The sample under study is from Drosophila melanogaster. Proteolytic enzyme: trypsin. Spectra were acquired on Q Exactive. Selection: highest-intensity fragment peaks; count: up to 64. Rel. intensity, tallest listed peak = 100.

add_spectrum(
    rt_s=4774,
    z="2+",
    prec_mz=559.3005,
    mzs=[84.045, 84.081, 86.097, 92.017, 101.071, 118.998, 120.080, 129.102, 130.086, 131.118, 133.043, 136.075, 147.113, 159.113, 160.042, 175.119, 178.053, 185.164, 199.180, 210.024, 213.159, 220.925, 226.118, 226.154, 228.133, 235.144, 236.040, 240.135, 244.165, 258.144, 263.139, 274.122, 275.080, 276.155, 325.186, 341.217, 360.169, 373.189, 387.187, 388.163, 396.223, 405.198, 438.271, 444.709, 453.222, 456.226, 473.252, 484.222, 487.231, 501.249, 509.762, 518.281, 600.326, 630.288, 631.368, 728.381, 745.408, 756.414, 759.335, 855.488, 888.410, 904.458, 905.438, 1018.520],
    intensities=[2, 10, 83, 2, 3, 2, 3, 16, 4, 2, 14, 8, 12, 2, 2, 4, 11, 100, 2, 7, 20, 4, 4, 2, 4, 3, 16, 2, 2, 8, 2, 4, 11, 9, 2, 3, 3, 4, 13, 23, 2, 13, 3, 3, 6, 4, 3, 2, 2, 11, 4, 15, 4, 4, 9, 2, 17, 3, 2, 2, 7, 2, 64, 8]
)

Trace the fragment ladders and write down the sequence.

The precursor at m/z 559.3005 with charge 2+ has a neutral mass of 1116.586 Da.

Starting from water plus a proton (19.018), the y series reads from the C-terminus:
y1 147.113: +128.095 = K
y2 276.155: +129.042 = E
y3 405.198: +129.043 = E
y4 518.281: +113.083 = L/I
y5 631.368: +113.087 = L/I
y6 745.408: +114.040 = N
y7 905.438: +160.030 = C(+57.02)
y8 1018.520: +113.082 = L/I
Subtracting the last y ion from MH+: 99.07 = V

b ladder from the N-terminus, baseline proton = 1.007:
b2 213.159: +212.152 = a gap, perhaps L/I + V
b3 373.189: +160.030 = C(+57.02)
b4 487.231: +114.042 = N

The peptide comes out as VIC(cam)NLIEEK, calculated mass 1116.585 Da. Caveat: nothing in these steps tells L from I.

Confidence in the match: 0.99
Fragment ions: 185.164 [a2]; 86.097 [immonium L/I]; 905.438 [y7]; 388.163 [internal IC(cam)N]; 213.159 [b2]; 745.408 [y6]; 129.102 [y1-H2O]; 518.281 [y4]; 133.043 [immonium C(cam)]; 405.198 [y3]; 387.187 [y3-H2O]; 147.113 [y1]; 275.080 [internal C(cam)N]; 501.249 [internal IC(cam)NL]; 84.081 [immonium K-NH3]; 276.155 [y2]; 631.368 [y5]; 1018.520 [y8]; 258.144 [y2-H2O]; 888.410 [y7-NH3]; 453.222 [y7^2]; 130.086 [y1-NH3]; 509.762 [y8^2]; 274.122 [internal IC(cam)]; 373.189 [b3]; 228.133 [internal NL]; 341.217 [internal NLI]; 444.709 [y7-NH3^2]; 84.045 [immonium E-H2O]; 728.381 [y6-NH3]; 487.231 [b4]